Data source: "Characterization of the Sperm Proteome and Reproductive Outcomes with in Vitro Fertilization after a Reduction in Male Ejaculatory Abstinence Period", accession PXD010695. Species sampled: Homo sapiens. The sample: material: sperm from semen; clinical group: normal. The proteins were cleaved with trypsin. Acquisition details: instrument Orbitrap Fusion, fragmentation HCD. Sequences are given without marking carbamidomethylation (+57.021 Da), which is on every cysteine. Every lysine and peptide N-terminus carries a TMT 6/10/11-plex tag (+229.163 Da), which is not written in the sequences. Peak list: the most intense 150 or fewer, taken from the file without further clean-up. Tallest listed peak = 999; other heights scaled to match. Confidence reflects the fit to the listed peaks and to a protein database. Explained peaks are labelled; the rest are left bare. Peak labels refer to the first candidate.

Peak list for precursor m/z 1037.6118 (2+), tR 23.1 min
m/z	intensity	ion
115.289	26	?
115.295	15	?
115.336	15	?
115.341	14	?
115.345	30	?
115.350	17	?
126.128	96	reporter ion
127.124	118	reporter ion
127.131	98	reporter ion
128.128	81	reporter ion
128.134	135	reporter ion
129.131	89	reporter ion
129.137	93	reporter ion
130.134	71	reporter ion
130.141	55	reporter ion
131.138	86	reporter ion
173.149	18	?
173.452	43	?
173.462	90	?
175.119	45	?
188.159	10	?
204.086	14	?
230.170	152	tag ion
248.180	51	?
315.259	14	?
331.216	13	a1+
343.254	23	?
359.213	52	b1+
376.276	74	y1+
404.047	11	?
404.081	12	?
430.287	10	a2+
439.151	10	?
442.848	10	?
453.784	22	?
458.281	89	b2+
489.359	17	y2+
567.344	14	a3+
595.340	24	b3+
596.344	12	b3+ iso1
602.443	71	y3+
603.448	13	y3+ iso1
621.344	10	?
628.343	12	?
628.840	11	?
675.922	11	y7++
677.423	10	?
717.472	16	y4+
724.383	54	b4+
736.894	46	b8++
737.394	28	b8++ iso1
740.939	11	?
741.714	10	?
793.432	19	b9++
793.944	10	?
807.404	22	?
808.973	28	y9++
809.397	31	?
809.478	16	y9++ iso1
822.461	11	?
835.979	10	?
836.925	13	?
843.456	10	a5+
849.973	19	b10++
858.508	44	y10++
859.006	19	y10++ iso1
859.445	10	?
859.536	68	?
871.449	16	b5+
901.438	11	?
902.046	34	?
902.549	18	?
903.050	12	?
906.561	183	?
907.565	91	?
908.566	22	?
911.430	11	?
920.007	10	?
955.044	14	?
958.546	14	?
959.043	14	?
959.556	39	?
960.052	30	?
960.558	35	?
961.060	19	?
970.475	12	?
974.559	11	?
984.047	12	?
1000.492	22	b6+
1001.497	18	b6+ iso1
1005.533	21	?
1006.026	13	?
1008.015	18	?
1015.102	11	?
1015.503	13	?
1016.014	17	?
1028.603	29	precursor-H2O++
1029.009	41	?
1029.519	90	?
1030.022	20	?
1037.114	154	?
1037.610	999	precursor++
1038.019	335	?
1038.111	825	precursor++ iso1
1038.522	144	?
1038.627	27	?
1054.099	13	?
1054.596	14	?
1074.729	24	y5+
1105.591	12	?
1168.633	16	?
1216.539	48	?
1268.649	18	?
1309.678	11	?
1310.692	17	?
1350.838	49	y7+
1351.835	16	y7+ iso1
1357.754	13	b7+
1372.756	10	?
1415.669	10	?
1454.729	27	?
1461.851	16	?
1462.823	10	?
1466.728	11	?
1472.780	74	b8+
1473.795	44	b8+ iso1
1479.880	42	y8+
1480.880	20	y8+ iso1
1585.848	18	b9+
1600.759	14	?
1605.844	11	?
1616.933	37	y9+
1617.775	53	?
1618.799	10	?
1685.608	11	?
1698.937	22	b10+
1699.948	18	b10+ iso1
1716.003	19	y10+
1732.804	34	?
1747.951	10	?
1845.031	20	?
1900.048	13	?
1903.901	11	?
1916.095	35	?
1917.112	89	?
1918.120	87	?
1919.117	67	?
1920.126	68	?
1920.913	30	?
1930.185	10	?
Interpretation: EVHEFEKDILK, very high
Modified residues: only the fixed ones | Chemical formula: C87[13C]12H159N18[15N]3O26 | Calculated mass: 2073.2079 Da | Precursor error: +0.6 ppm | Explained intensity: 57% | Protein: Cilia- and flagella-associated protein 263 (CFAP263, Q9H0I3) | Position in protein: 146-156 | Measured neutral mass: 2073.209 Da | Order not fixed by the main ion series: none